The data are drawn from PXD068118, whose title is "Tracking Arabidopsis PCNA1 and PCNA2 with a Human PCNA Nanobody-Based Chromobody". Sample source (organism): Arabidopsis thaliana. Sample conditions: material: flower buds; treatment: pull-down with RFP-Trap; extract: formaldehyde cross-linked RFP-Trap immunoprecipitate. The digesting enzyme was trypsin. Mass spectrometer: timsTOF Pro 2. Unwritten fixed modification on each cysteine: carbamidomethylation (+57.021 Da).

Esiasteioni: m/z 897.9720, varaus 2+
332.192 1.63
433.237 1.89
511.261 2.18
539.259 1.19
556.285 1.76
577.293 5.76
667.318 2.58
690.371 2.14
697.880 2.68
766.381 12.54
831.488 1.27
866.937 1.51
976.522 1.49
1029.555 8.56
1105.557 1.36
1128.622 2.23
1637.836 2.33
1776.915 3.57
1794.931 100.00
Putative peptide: VGGSTHQVPIEIGSTQGK [0.90]
Modified residues: none
Chemical formula: C76H127N23O27
Monoisotopic mass: 1793.9272 Da
Precursor error: +1.3 ppm
Intensity explained: 92%
Cleavages seen: 8 of 17
Order not shown by the fragments: V1-H6, P9-I10, G13-S14, Q16-K18
Fragment assignments:
mz,ion
332.192,y3
433.237,y4
577.293,y6
690.371,y7
1029.555,y10
1128.622,y11
539.259,b6
667.318,b7
766.381,b8
976.522,b10
1105.557,b11
511.261,a6
1794.931,precursor